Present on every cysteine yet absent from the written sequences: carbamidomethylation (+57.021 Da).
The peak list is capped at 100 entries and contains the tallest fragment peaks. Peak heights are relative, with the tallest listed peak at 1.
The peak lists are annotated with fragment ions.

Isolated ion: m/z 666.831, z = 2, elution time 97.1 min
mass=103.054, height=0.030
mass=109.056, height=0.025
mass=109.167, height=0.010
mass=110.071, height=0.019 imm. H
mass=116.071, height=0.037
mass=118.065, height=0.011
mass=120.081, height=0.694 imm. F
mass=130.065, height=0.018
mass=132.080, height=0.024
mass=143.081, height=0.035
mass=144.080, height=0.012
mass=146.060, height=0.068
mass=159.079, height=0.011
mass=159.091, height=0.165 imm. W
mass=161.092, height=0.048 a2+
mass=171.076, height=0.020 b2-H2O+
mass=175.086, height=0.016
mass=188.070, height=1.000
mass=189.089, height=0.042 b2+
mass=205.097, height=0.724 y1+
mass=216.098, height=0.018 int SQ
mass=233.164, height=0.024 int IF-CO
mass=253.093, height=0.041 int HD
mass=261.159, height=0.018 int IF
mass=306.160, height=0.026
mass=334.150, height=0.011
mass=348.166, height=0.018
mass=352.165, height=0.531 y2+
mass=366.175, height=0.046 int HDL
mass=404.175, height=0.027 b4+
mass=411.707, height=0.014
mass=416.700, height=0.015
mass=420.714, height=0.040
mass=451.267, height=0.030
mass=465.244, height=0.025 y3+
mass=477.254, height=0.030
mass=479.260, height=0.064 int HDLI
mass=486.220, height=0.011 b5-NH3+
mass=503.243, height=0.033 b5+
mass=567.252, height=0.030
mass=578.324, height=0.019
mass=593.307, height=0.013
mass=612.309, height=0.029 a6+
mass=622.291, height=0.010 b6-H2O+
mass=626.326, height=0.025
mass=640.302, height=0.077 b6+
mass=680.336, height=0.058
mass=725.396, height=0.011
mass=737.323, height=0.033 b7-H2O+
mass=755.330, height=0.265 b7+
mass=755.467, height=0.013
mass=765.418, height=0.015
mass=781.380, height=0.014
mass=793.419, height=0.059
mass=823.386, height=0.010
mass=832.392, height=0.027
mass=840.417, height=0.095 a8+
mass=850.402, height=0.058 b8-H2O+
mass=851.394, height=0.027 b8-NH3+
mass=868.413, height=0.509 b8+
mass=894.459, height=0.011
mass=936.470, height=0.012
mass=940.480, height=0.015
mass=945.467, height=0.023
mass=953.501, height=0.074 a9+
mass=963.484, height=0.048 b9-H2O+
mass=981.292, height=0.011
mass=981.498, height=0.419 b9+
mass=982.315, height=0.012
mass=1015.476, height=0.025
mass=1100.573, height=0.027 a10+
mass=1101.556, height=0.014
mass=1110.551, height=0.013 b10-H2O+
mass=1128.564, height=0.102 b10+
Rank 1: STSQVHDLIFW
ID confidence: firm
Modifications: none | Calculated mass: 1331.6510 Da | Matched intensity: 70% | Bonds covered: 8 of 10 | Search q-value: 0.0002 | From protein: Isoform 4 of Reticulon-3 (RTN3, O95197-4) | Residues: 63-73 | Precursor neutral mass: 1331.647 Da | Order taken from the database: S1-T2, S3-Q4

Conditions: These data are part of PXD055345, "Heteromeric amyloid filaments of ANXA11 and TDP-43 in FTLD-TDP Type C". The biological source of the sample is Homo sapiens. Recorded for this sample: material: prefrontal cortex, sarkosyl-insoluble filament extract; clinical group: FTLD-TDP type C; extract: sarkosyl-insoluble, chymotrypsin digest; fraction: 1. Digestion of the proteins employed chymotrypsin. Instrument = Q Exactive Plus; fragmentation = HCD.